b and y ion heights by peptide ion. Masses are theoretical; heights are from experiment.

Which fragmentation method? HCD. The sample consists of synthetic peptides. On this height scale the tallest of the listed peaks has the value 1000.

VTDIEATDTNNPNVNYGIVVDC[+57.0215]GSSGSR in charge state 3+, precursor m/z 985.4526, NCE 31
{136.0730, 677} (imm Y)
{175.1190, 479} (y1)
{201.1234, 257} (b2)
{262.1510, 70} (y2)
{316.1503, 454} (b3)
{406.2045, 288} (y4)
{493.2365, 87} (y5)
{512.2299, 231} (y10(2+))
{550.2579, 183} (y6)
{558.2770, 60} (b5)
{629.3141, 95} (b6)
{678.8143, 40} (y13(2+))
{710.2886, 335} (y7)
{785.3699, 40} (y15(2+))
{825.3156, 387} (y8)
{924.3840, 372} (y9)
{1023.4524, 1000} (y10)
{1060.4794, 94} (b10)
{1163.5219, 25} (y22(2+))
{1174.5222, 89} (b11)
{1193.5579, 610} (y12)
{1356.6212, 160} (y13)
{1470.6642, 228} (y14)

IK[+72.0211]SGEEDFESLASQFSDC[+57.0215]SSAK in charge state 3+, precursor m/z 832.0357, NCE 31
{147.1128, 587} (y1)
{153.0946, 16} (y3(2+))
{201.1234, 558} (b3(2+))
{218.1499, 341} (y2)
{276.6259, 20} (y5(2+))
{305.1819, 266} (y3)
{314.2074, 1000} (b2)
{358.6767, 21} (b6(2+))
{392.2140, 376} (y4)
{401.2395, 353} (b3)
{416.1902, 246} (b7(2+))
{458.2609, 188} (b4)
{489.7244, 348} (b8(2+))
{554.2457, 541} (b9(2+))
{558.7349, 79} (y10(2+))
{587.3035, 331} (b5)
{597.7617, 347} (b10(2+))
{650.7955, 10} (y12(2+))
{654.3037, 169} (b11(2+))
{689.8223, 282} (b12(2+))
{716.3461, 362} (b6)
{733.3383, 77} (b13(2+))
{754.3036, 13} (y7)
{889.8806, 61} (y16(2+))
{978.4415, 604} (b8)
{1107.4840, 292} (b9)
{1116.4626, 14} (y10)
{1194.5161, 370} (b10)
{1307.6001, 17} (b11)
{1387.6158, 12} (y13)

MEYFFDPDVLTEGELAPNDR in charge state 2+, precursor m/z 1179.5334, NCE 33
{175.1190, 288} (y1)
{261.0904, 854} (b2)
{290.1459, 38} (y2)
{404.1888, 17} (y3)
{424.1537, 496} (b3)
{501.2416, 532} (y4)
{571.2221, 68} (b4)
{572.2787, 214} (y5)
{685.3628, 135} (y6)
{814.4053, 66} (y7)
{833.3174, 17} (b6)
{871.4268, 307} (y8)
{1000.4694, 126} (y9)
{1101.5171, 411} (y10)
{1214.6012, 308} (y11)
{1313.6696, 206} (y12)
{1428.6965, 74} (y13)
{1525.7493, 1000} (y14)
{1640.7762, 167} (y15)
{1787.8446, 91} (y16)
{1934.9131, 20} (y17)

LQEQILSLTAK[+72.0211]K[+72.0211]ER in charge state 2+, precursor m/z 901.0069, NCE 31
{175.1190, 579} (y1)
{242.1499, 860} (b2)
{304.1616, 108} (y2)
{371.1925, 672} (b3)
{499.2511, 363} (b4)
{504.2776, 201} (y3)
{612.3351, 178} (b5)
{704.3937, 251} (y4)
{775.4308, 436} (y5)
{780.4356, 46} (y12(2+))
{876.4785, 609} (y6)
{989.5626, 430} (y7)
{1076.5946, 961} (y8)
{1189.6787, 1000} (y9)
{1297.7362, 15} (b11)
{1302.7627, 185} (y10)
{1430.8213, 207} (y11)
{1559.8639, 195} (y12)

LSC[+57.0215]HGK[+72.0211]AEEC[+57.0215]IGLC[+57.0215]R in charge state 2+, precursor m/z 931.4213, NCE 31
{175.1190, 747} (y1)
{201.1234, 192} (b2)
{361.1540, 4} (b3)
{413.6974, 29} (b7(2+))
{505.2551, 128} (y4)
{542.7401, 38} (b9(2+))
{555.2344, 1000} (b5)
{654.3077, 7} (y10(2+))
{755.3505, 90} (b6)
{844.3655, 63} (b14(2+))
{907.4124, 23} (y7)

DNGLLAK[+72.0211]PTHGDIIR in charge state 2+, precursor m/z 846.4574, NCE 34
{175.1190, 128} (y1)
{230.0771, 93} (b2)
{287.0986, 355} (b3)
{288.2030, 14} (y2)
{400.1827, 152} (b4)
{401.2871, 115} (y3)
{454.7511, 34} (y8(2+))
{513.2667, 39} (b5)
{554.8091, 66} (y9(2+))
{573.3355, 45} (y5)
{584.3038, 17} (b6)
{590.3276, 25} (y10(2+))
{646.8697, 35} (y11(2+))
{710.3944, 43} (y6)
{811.4421, 34} (y7)
{908.4948, 1000} (y8)
{1108.6110, 240} (y9)
{1179.6481, 390} (y10)
{1292.7321, 205} (y11)

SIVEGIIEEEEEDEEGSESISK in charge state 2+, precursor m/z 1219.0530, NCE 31
{147.1128, 485} (y1)
{201.1234, 699} (b2)
{234.1448, 1000} (y2)
{300.1918, 596} (b3)
{429.2344, 693} (b4)
{434.2609, 840} (y4)
{486.2558, 843} (b5)
{563.3035, 312} (y5)
{599.3399, 486} (b6)
{605.2595, 71} (y11(2+))
{707.3570, 788} (y7)
{712.4240, 338} (b7)
{836.3996, 426} (y8)
{841.4666, 234} (b8)
{965.4422, 111} (y9)
{976.4288, 63} (y17(2+))
{1080.4691, 316} (y10)
{1228.5944, 57} (b11)
{1338.5543, 269} (y12)
{1357.6370, 52} (b12)
{1467.5969, 387} (y13)
{1596.6395, 112} (y14)
{1601.7064, 135} (b14)
{1725.6821, 126} (y15)
{1838.7661, 377} (y16)

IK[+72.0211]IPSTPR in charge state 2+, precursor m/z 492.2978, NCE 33
{175.1190, 1000} (y1)
{272.1717, 507} (y2)
{314.2074, 194} (b2)
{427.2915, 40} (b3)
{460.2514, 158} (y4)
{524.3442, 130} (b4)
{611.3763, 91} (b5)

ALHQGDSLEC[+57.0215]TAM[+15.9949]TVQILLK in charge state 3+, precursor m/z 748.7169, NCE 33
{147.1128, 515} (y1)
{185.1284, 154} (b2)
{187.1441, 101} (y3(2+))
{260.1969, 426} (y2)
{322.1874, 310} (b3)
{355.1668, 60} (b7(2+))
{357.2496, 36} (y6(2+))
{373.2809, 415} (y3)
{411.7089, 138} (b8(2+))
{450.2459, 231} (b4)
{476.2302, 264} (b9(2+))
{481.2912, 53} (y8(2+))
{486.3650, 245} (y4)
{507.2674, 63} (b5)
{614.4236, 421} (y5)
{622.2944, 237} (b6)
{709.3264, 732} (b7)
{713.4920, 397} (y6)
{768.4122, 148} (y13(2+))
{814.5397, 730} (y7)
{822.4105, 557} (b8)
{951.4531, 1000} (b9)
{961.5751, 692} (y8)
{1032.6122, 369} (y9)
{1133.6599, 152} (y10)

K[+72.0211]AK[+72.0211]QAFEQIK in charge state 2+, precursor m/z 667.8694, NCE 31
{147.1128, 467} (y1)
{260.1969, 302} (y2)
{272.1605, 655} (b2)
{336.1898, 39} (b5(2+))
{388.2554, 208} (y3)
{409.7240, 35} (b6(2+))
{432.2347, 11} (y7(2+))
{472.2766, 1000} (b3)
{474.2453, 110} (b7(2+))
{517.2980, 228} (y4)
{532.2928, 117} (y8(2+))
{567.8113, 14} (y9(2+))
{594.8166, 5} (b9(2+))
{600.3351, 117} (b4)
{664.3665, 399} (y5)
{671.3723, 146} (b5)
{735.4036, 734} (y6)
{818.4407, 66} (b6)
{863.4622, 559} (y7)
{947.4833, 45} (b7)
{1063.5782, 751} (y8)
{1075.5419, 52} (b8)
{1134.6154, 359} (y9)
{1188.6259, 11} (b9)

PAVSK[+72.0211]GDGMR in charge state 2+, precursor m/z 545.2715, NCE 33
{169.0972, 783} (b2)
{175.1190, 192} (y1)
{268.1656, 239} (b3)
{355.1976, 63} (b4)
{363.1809, 359} (y3)
{364.1847, 41} (b7(2+))
{368.1763, 19} (y6(2+))
{411.6924, 50} (y7(2+))
{461.2266, 17} (y8(2+))
{478.2079, 38} (y4)
{535.2293, 312} (y5)
{555.3137, 14} (b5)
{727.3621, 20} (b7)
{735.3454, 229} (y6)
{822.3774, 1000} (y7)
{921.4459, 822} (y8)
{992.4830, 584} (y9)

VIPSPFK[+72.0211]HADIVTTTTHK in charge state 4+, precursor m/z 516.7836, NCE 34
{147.1128, 160} (y1)
{213.1598, 561} (b2)
{243.6372, 36} (y4(2+))
{284.1717, 426} (y2)
{294.1610, 50} (y5(2+))
{310.2125, 21} (b3)
{344.6848, 96} (y6(2+))
{385.2194, 250} (y3)
{394.2191, 27} (y7(2+))
{486.2671, 366} (y4)
{525.2925, 25} (b9(2+))
{543.7931, 18} (y10(2+))
{556.6299, 136} (y14(3+))
{582.8060, 137} (b10(2+))
{587.3148, 479} (y5)
{612.3226, 143} (y11(2+))
{617.9915, 120} (y16(3+))
{688.3624, 1000} (y6)
{712.3806, 211} (y12(2+))
{785.9149, 114} (y13(2+))
{787.4308, 481} (y7)
{834.4412, 643} (y14(2+))
{877.9572, 257} (y15(2+))
{900.5149, 205} (y8)
{1015.5419, 283} (y9)
{1086.5790, 364} (y10)
{1164.6047, 87} (b10)
{1223.6378, 290} (y11)
{1423.7540, 45} (y12)

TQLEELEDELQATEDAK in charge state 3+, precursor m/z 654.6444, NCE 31
{147.1128, 698} (y1)
{218.1499, 842} (y2)
{230.1135, 924} (b2)
{317.6558, 25} (y6(2+))
{333.1768, 327} (y3)
{343.1976, 177} (b3)
{381.6851, 27} (y7(2+))
{438.2271, 91} (y8(2+))
{462.2195, 512} (y4)
{472.2402, 174} (b4)
{560.2618, 48} (y10(2+))
{563.2672, 812} (y5)
{601.2828, 422} (b5)
{634.3043, 1000} (y6)
{714.3668, 290} (b6)
{762.3629, 981} (y7)
{843.4094, 207} (b7)
{875.4469, 437} (y8)
{958.4364, 318} (b8)
{1004.4895, 25} (y9)
{1087.4790, 254} (b9)
{1119.5165, 280} (y10)
{1248.5590, 58} (y11)
{1361.6431, 36} (y12)

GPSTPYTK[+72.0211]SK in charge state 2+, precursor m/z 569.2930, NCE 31
{147.1128, 82} (y1)
{155.0815, 460} (b2)
{234.1448, 52} (y2)
{242.1135, 131} (b3)
{343.1612, 76} (b4)
{349.6896, 7} (y5(2+))
{398.2160, 130} (y6(2+))
{434.2609, 91} (y3)
{448.7398, 49} (y7(2+))
{535.3086, 160} (y4)
{540.7822, 15} (y9(2+))
{698.3719, 84} (y5)
{704.3250, 4} (b7)
{795.4247, 1000} (y6)
{896.4724, 137} (y7)
{983.5044, 166} (y8)